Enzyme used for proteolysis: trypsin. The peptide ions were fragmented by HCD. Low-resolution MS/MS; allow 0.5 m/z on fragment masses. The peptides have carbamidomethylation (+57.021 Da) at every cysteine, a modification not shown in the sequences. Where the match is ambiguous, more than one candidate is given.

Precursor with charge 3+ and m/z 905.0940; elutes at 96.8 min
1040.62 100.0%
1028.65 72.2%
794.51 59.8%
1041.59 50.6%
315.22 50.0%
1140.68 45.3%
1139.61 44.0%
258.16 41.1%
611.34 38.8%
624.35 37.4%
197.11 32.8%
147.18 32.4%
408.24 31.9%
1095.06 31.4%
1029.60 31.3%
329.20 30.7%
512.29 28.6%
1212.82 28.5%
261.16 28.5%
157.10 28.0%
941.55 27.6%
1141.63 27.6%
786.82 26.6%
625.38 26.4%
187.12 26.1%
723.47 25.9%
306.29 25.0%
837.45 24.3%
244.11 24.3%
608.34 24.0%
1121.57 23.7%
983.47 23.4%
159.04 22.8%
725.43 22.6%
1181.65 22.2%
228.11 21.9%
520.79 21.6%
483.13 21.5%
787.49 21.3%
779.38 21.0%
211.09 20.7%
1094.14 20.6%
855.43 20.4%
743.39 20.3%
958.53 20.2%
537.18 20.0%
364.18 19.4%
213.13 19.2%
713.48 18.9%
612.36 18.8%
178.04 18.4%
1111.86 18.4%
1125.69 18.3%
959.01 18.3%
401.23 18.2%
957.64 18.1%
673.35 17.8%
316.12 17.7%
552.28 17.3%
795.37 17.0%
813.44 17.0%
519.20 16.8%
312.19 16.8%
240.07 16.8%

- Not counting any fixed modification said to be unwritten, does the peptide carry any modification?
  No, there is none to report.

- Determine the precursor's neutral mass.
  From (m/z − 1.00728) × 3 we get 2712.260 Da.

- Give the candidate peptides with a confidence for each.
  GLMEADVNEEGVQEALSFAVSEFNK (high, 99%)

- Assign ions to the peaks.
  1028.65: y9, 794.51: y7, 624.35: y5, 147.18: y1, 408.24: y3, 1029.60: y9 iso1, 1212.82: y11, 261.16: y2, 941.55: y8, 1141.63: y10, 786.82: b15²⁺, 723.47: y6, 795.37: y7 iso1, 813.44: y15²⁺ or b8-NH3

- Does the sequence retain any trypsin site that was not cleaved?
  None were missed.

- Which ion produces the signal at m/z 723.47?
  The ion observed at m/z 723.47 is y6. It represents the last 6 residues (VSEFNK), charge 1+.

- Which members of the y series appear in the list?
  y1, y2, y3, y5, y6, y7, y8, y9, y10 and y11.